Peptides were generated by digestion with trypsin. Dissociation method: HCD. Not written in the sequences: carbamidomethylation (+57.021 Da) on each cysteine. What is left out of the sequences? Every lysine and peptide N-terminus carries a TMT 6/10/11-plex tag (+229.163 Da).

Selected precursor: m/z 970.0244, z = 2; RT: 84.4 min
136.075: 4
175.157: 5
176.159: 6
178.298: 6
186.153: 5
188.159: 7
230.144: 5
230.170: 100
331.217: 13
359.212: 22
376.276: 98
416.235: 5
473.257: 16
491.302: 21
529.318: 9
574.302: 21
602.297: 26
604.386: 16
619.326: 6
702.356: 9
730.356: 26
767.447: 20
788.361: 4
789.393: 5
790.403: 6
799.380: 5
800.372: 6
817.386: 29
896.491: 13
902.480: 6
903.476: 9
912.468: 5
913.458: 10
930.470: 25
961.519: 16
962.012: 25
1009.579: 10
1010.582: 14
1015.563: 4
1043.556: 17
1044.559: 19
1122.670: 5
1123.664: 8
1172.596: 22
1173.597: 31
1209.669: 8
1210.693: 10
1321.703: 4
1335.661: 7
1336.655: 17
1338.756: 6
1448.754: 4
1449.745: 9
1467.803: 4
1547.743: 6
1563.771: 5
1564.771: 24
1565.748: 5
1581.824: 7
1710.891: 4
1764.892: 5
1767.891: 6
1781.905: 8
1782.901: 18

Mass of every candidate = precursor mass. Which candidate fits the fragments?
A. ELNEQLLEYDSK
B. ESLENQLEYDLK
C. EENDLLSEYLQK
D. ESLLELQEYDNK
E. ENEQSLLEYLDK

Choice E (ENEQSLLEYLDK). Count of matched b and y ions: 3 for A, 11 for B, 4 for C, 4 for D and 17 for E.

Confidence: 99%
Marked peaks: 376.28 [y1], 491.30 [y2], 604.39 [y3], 767.45 [y4], 896.49 [y5], 1009.58 [y6], 359.21 [b1], 473.26 [b2], 602.30 [b3], 730.36 [b4], 817.39 [b5], 930.47 [b6], 1043.56 [b7], 1172.60 [b8], 1335.66 [b9], 1448.75 [b10], 1563.77 [b11], 799.38 [b5-H2O], 912.47 [b6-H2O], 331.22 [a1], 574.30 [a3], 702.36 [a4], 789.39 [a5], 902.48 [a6], 1015.56 [a7], 961.52 [p-NH3++], 136.08 [imm. Y], 230.17 [cleaved tag], 1044.56 [b7 iso1], 1173.60 [b8 iso1]